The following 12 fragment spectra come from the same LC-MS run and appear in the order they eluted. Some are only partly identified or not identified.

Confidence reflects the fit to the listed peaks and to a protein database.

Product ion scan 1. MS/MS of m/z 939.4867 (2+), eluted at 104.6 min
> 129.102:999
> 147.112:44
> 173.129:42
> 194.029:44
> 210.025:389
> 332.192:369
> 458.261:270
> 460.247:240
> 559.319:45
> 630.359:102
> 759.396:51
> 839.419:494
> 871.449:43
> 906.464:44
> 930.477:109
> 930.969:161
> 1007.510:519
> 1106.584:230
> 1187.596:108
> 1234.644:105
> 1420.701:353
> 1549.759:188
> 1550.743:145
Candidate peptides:
- SLKEGQ[Deamidated]QVTFEAVQGQK, more likely than not
- SLKEGQQ[Deamidated]VTFEAVQGQK, less likely
The fragments leave the site open.
Precursor neutral mass: 1876.959 Da
Fragment matches, taking the likeliest candidate:
* 129.102 = y1-H2O
* 1007.510 = y9
* 839.419 = y15²⁺
* 332.192 = y3
* 1420.701 = y13
* 458.261 = b4
* 460.247 = y4
* 1106.584 = y10
* 1549.759 = y14
* 930.969 = prec-NH3²⁺
* 930.477 = prec-H2O²⁺
* 1234.644 = y11
* 630.359 = y6
* 759.396 = y7
* 559.319 = y5
* 906.464 = y8
* 147.112 = y1
* 871.449 = b8
* 173.129 = a2

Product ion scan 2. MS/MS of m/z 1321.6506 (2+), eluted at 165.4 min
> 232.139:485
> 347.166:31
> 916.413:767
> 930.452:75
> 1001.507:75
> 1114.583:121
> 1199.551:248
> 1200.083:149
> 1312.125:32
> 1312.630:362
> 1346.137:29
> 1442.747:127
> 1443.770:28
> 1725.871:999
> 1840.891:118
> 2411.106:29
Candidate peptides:
- KN[Deamidated]GTVNWDPADQTVLANEQVIDGR with an M+1 precursor, more likely than not
- KNGTVN[Deamidated]WDPADQTVLANEQVIDGR with an M+1 precursor, less likely
Precursor neutral mass: 2641.287 Da (M+1 peak)
Fragment matches, taking the likeliest candidate:
* 1725.871 = y16
* 916.413 = b8
* 232.139 = y2
* 1312.630 = prec-NH3²⁺
* 1442.747 = y13
* 1114.583 = y10
* 1840.891 = y17
* 1001.507 = y9
* 930.452 = y8
* 1312.125 = prec-H2O²⁺
* 347.166 = y3

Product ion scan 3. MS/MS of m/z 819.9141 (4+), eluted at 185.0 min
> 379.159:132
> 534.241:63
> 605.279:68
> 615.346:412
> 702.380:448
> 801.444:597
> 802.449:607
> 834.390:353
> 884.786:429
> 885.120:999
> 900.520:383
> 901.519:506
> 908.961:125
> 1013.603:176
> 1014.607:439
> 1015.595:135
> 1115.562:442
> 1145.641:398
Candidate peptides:
- SNLQVDHPRLELIEGDVADAGLVTQAAAGC[Carbamidomethyl]R with an M+1 precursor, about even
Precursor neutral mass: 3275.627 Da (M+1 peak)
Fragment matches:
* 1115.562 = b21²⁺
* 834.390 = y8
* 908.961 = b16²⁺
* 605.279 = y6
* 534.241 = y5

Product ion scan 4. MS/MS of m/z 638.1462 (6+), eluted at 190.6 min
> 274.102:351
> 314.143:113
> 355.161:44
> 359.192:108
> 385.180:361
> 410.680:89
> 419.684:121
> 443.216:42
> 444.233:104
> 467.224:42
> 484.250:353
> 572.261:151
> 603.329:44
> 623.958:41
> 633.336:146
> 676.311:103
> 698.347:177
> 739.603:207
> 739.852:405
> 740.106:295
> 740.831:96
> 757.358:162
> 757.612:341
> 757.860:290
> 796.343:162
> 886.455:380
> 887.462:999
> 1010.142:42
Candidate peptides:
- NAQAVVDVASWQRPAVFDFLQEKGNVDEHEMHR with an M+1 precursor, highly likely
Mods: none | Explained intensity: 39% | Backbone bonds with an ion: 11 of 32 | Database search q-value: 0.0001 | Precursor neutral mass: 3822.834 Da (M+1 peak) | Order taken from the database: N1-Q3, V6-D7, V8-Q21, K23-G24, N25-D27, M31-R33
Fragment matches:
* 886.455 = b24³⁺
* 385.180 = b4
* 484.250 = b5
* 698.347 = b7
* 796.343 = y13-NH3²⁺
* 572.261 = y4
* 419.684 = y6²⁺
* 314.143 = b3
* 676.311 = y11²⁺
* 740.831 = y12²⁺
* 410.680 = y6-H2O²⁺
* 355.161 = y5²⁺
* 443.216 = y3
* 467.224 = b5-NH3

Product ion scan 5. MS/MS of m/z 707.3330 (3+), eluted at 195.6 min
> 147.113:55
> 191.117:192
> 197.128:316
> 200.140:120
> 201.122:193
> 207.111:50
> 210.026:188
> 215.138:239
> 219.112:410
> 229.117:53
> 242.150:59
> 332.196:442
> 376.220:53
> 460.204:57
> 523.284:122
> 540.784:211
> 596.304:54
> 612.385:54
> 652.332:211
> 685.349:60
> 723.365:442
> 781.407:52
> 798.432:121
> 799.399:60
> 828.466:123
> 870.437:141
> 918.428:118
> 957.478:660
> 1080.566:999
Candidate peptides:
- AFLLQGGDC[Carbamidomethyl]AESFAEFSAAK with an M+1 precursor, highly likely
Mods: carbamidomethylation on C9 | Explained intensity: 53% | Backbone bonds with an ion: 9 of 19 | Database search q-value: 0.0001 | Precursor neutral mass: 2118.977 Da (M+1 peak) | Order taken from the database: A1-F2, L4-E11, S17-A19
Fragment matches:
* 957.478 = y9
* 332.196 = b3
* 723.365 = y7
* 219.112 = b2
* 652.332 = y6
* 201.122 = y2-NH3
* 191.117 = a2
* 870.437 = y8
* 523.284 = y5
* 200.140 = y2-H2O
* 242.150 = int. LQ
* 147.113 = y1
* 376.220 = y4

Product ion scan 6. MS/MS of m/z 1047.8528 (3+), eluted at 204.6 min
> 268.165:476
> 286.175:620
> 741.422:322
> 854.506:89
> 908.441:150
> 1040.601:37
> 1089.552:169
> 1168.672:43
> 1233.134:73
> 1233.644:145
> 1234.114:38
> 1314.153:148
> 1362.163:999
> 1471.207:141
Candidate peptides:
- VVSMPC[Carbamidomethyl]TSVFDAQ[Deamidated]DAAYKQSVLPLEVGAR with an M+2 precursor, about even
- VVSMPC[Carbamidomethyl]TSVFDAQDAAYKQSVLPVEVAAR with an M+3 precursor, less likely
- VVSMPC[Carbamidomethyl]TSVFDAQDAAYKQSVLPLEVGAR with an M+3 precursor, less likely
- VVSMPC[Carbamidomethyl]TSVFDAQDAAYKQ[Deamidated]SVLPLEVGAR with an M+2 precursor, less likely
Precursor neutral mass: 3140.537 Da (M+2 peak)
Fragment matches, taking the likeliest candidate:
* 1362.163 = y25²⁺
* 286.175 = b3
* 268.165 = b3-H2O
* 741.422 = y7
* 1233.644 = y23²⁺
* 1471.207 = y27²⁺
* 854.506 = y8
* 1168.672 = y11
* 1040.601 = y10

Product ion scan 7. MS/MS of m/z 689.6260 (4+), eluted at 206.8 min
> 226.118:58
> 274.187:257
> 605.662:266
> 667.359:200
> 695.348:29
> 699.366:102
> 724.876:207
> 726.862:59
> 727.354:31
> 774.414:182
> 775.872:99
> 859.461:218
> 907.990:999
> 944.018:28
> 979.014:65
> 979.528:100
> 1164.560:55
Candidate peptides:
- TIQADGLVAAPGLVDLGVSLREPGYSR with an M+1 precursor, about even
- TLQADGLVAAPGLVDLGVSLREPGYSR with an M+1 precursor, less likely
I/L variants: identical fragment masses.
Precursor neutral mass: 2754.475 Da (M+1 peak)
Fragment matches, taking the likeliest candidate:
* 907.990 = y17²⁺
* 605.662 = y17³⁺
* 859.461 = y16²⁺
* 724.876 = y13²⁺
* 667.359 = y12²⁺
* 774.414 = y14²⁺
* 699.366 = b7
* 226.118 = int. APG

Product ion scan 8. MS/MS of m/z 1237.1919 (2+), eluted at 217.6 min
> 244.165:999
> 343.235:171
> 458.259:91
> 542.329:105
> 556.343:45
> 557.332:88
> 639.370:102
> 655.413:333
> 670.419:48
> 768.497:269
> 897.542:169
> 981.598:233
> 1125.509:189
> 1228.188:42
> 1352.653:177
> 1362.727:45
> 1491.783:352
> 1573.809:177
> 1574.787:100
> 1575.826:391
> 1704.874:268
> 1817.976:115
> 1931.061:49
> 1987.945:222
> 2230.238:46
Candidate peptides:
- VLSGGKLIEGNFFEPTILVDVPK with an M+1 precursor, almost certain
Mods: none | Explained intensity: 80% | Backbone bonds with an ion: 11 of 22 | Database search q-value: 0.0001 | Precursor neutral mass: 2472.369 Da (M+1 peak) | Order taken from the database: V1-K6, G10-F13, P15-I17, P22-K23
Fragment matches:
* 244.165 = y2
* 1575.826 = y14
* 1491.783 = b14
* 655.413 = b7
* 768.497 = b8
* 1704.874 = y15
* 981.598 = y9
* 343.235 = y3
* 897.542 = b9
* 1817.976 = y16
* 542.329 = b6
* 639.370 = int. PTILVD
* 458.259 = y4
* 557.332 = y5
* 1931.061 = y17
* 670.419 = y6
* 1362.727 = b13
* 1228.188 = prec-NH3²⁺

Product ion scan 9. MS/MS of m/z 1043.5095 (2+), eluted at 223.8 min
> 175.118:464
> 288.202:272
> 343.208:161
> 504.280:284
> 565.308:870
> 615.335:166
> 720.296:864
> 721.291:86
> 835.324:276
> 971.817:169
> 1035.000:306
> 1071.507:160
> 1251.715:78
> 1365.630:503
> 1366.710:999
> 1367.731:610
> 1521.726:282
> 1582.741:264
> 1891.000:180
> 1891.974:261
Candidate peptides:
- FRDEGN[Deamidated]DVLLFVDNIYR, more likely than not
Precursor neutral mass: 2085.004 Da
Fragment matches:
* 565.308 = y4
* 720.296 = b6
* 175.118 = y1
* 1035.000 = prec-NH3²⁺
* 1521.726 = b13
* 835.324 = b7
* 1251.715 = y10

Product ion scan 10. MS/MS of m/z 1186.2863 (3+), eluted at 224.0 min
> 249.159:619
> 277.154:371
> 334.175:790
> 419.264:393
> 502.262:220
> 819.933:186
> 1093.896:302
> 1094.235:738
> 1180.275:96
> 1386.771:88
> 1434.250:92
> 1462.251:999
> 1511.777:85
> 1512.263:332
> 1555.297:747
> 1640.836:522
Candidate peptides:
- YIGISVGGEEDVLKDGATIHDTQSALVLEDLIGK with an M+1 precursor, less likely
- YIGISVGGEDEVLKDGATIHDTQSALVLEDLIGK with an M+1 precursor, less likely
Different peptides fit this precursor.
Precursor neutral mass: 3555.837 Da (M+1 peak)
Fragment matches, taking the likeliest candidate:
* 1462.251 = y28²⁺
* 334.175 = b3
* 1555.297 = y30²⁺
* 1094.235 = y32³⁺+i
* 249.159 = a2
* 277.154 = b2
* 1093.896 = y32³⁺
* 819.933 = y15²⁺
* 1180.275 = prec-NH3³⁺
* 1386.771 = y13
* 1511.777 = y29²⁺

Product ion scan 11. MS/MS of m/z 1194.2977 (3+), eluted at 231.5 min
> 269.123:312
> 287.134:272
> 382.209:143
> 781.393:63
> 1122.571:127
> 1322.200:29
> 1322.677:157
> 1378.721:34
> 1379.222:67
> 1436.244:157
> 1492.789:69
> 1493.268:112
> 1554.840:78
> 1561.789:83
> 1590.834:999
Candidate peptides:
- GQTLPVIDLSQAIGMRPLQPGPDSTIIVTEYNR with an M+1 precursor, highly likely
- GQTLPVIDLSQAIGMRPLEPGPNSTIIVTEYNR with an M+1 precursor, less likely
Different peptides fit this precursor.
Mods: none | Explained intensity: 87% | Backbone bonds with an ion: 9 of 32 | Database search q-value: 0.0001 | Precursor neutral mass: 3579.871 Da (M+1 peak) | Order taken from the database: G1-T3, P5-V6, S10-I13, G14-Q19, P20-I27, V28-R33
Fragment matches, taking the likeliest candidate:
* 1590.834 = y29²⁺
* 269.123 = b3-H2O
* 287.134 = b3
* 1436.244 = y26²⁺
* 382.209 = b4-H2O
* 1122.571 = y20²⁺
* 1561.789 = y14
* 1492.789 = y27²⁺
* 1379.222 = y25²⁺+i
* 781.393 = y6
* 1378.721 = y25²⁺
* 1322.200 = y24²⁺

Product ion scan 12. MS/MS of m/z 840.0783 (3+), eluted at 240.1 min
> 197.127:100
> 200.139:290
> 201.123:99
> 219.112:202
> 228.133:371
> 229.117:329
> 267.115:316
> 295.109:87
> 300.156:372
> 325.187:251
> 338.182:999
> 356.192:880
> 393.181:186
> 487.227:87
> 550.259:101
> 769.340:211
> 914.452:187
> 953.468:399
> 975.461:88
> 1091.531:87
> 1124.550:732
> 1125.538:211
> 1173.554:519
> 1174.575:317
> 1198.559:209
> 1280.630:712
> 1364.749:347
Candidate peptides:
- NLQMPQQAGFNLGYIAYNVMDK with an M+3 precursor, highly likely
Mods: none | Explained intensity: 47% | Backbone bonds with an ion: 7 of 21 | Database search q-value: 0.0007 | Precursor neutral mass: 2517.213 Da (M+3 peak) | Order taken from the database: N1-L2, P5-L12, G13-Y14, I15-A16, Y17-V19, M20-K22
Fragment matches:
* 338.182 = b3-H2O
* 356.192 = b3
* 1173.554 = y10
* 953.468 = y8
* 228.133 = b2
* 200.139 = a2
* 769.340 = y6
* 393.181 = y3
* 550.259 = y9-NH3²⁺
* 487.227 = b4

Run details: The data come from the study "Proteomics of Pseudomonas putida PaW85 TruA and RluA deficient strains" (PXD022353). Organism(s): Pseudomonas putida KT2440. Sample conditions: strain: PaW85 (KT2440 isogenic); material: whole cells; genotype: rluA deletion; medium: M9 glucose + casamino acids; time: mid-log phase. Peptides were generated by digestion with trypsin. Instrument | LTQ Orbitrap XL.